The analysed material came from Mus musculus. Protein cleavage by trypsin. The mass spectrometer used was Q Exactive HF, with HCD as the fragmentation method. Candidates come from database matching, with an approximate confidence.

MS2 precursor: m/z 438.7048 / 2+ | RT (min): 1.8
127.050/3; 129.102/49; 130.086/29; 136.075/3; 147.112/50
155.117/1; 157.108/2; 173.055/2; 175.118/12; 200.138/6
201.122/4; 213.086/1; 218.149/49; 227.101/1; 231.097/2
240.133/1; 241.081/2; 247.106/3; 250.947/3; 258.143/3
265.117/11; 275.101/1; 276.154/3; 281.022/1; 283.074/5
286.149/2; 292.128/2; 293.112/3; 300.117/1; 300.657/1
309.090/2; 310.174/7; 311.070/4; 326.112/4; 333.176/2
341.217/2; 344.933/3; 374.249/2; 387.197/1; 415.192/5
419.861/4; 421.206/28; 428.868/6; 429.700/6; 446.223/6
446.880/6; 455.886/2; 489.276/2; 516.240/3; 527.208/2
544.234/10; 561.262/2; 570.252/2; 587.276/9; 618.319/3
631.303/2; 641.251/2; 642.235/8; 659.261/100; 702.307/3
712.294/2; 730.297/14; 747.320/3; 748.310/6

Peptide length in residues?
Peptide length = 7 residues.

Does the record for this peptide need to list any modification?
No, none to report.

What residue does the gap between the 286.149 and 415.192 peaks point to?
The separation is 129.043, consistent with glutamate (E) at residue mass 129.043.

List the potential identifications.
REEEDAK
Estimated probability: 99%

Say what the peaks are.
m/z 147.112: y1 +K
m/z 218.149: y2 +A
m/z 333.176: y3 +D
m/z 286.149: b2 +RE
m/z 415.192: b3 +E
m/z 544.234: b4 +E
m/z 659.261: b5 +D
m/z 730.297: b6 +A
m/z 129.102: y1-18
m/z 130.086: y1-17
m/z 200.138: y2-18
m/z 201.122: y2-17
m/z 527.208: b4-17
m/z 641.251: b5-18
m/z 642.235: b5-17
m/z 712.294: b6-18
m/z 387.197: a3
m/z 516.240: a4
m/z 702.307: a6
m/z 429.700: parent-18^2